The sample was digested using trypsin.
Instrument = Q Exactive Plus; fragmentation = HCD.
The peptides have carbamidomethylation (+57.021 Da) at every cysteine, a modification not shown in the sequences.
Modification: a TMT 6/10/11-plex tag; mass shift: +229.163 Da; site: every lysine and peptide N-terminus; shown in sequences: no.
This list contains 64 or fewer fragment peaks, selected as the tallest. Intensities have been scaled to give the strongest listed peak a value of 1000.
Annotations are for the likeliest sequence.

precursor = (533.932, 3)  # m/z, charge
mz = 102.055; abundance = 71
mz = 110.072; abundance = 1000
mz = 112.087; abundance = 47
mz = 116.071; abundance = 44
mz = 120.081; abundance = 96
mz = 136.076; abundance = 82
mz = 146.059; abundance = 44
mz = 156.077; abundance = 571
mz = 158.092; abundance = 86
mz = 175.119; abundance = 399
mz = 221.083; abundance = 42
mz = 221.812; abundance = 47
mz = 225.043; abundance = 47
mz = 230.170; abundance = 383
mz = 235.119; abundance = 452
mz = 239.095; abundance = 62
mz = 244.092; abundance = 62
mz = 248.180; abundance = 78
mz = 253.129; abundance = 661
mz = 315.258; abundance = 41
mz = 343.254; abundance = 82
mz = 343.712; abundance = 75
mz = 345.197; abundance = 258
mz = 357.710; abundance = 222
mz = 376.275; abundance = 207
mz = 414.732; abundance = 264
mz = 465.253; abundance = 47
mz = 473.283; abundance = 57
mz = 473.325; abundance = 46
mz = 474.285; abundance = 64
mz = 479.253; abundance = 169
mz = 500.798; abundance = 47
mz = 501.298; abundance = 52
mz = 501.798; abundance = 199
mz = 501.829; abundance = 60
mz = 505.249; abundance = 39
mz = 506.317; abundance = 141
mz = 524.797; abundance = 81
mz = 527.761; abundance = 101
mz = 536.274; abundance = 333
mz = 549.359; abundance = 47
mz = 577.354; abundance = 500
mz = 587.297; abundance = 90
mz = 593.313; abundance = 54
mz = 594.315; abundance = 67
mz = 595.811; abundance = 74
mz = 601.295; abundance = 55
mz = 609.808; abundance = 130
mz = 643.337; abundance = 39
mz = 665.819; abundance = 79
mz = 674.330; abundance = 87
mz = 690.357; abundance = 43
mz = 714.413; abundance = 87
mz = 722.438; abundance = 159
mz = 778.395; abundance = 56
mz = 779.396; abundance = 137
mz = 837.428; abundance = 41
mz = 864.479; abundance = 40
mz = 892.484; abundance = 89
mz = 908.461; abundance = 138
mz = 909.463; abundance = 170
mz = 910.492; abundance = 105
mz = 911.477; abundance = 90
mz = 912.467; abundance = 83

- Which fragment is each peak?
  156.077: y(1); 253.129: y(2); 343.254: b(1); 506.317: b(2); 577.354: b(3); 714.413: b(4); 357.710: b(4)(2+); 414.732: b(5)(2+); 479.253: b(6)(2+); 536.274: b(7)(2+); 609.808: b(8)(2+); 674.330: b(9)(2+); 235.119: y(2)-H2O; 527.761: b(7)-NH3(2+); 601.295: b(8)-NH3(2+); 665.819: b(9)-NH3(2+); 315.258: a(1); 549.359: a(3); 244.092: internal-NE; 102.055: imm. E; 110.072: imm. H; 120.081: imm. F; 136.076: imm. Y; 230.170: tag ion

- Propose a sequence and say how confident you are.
  IYAHNENFEPH
Estimated probability: 99%

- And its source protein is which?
  Restriction endonuclease subunit R (E8L03_10900, A0ABX6NGR6), residues 169 to 179.

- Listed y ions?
  y1 and y2.

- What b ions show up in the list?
  b1, b2, b3, b4, b5, b6, b7, b8 and b9.